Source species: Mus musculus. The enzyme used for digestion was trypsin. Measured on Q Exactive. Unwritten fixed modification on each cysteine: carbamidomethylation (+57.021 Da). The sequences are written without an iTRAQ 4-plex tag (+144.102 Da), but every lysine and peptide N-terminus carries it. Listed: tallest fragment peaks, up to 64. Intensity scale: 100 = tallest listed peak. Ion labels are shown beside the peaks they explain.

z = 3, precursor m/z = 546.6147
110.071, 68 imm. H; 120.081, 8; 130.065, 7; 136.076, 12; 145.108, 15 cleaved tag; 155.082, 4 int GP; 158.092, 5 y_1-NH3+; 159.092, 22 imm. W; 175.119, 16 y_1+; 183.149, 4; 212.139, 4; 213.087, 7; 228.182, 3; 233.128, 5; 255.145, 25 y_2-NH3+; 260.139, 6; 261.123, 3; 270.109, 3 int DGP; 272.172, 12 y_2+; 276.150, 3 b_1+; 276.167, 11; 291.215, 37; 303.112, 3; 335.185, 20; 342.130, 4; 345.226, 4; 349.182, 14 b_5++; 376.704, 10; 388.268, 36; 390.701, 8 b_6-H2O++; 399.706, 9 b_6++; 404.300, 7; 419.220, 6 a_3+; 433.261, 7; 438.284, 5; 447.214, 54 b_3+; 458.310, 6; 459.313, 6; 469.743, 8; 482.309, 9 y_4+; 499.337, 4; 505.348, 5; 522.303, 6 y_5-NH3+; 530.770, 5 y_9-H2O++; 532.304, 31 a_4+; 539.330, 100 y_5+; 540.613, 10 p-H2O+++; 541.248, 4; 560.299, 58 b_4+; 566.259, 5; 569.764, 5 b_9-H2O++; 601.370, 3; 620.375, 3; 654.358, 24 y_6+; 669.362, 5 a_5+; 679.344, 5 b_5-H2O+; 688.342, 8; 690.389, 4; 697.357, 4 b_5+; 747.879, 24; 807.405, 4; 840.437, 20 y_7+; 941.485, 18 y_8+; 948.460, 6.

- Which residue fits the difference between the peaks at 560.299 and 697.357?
  The residue matching the gap of 137.058 is histidine (H), residue mass 137.059.

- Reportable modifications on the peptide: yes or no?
  No, none.

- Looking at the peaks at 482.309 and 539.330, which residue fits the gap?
  A residue mass of 57.021, that of glycine (G), matches the observed gap of 57.021.

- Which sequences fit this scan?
  MGNLHTWDGPLPR 0.99

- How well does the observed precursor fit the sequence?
  Compared with the calculated m/z (546.6161), the error amounts to -2.6 ppm.

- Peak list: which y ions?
  y1, y2, y4, y5, y6, y7 and y8.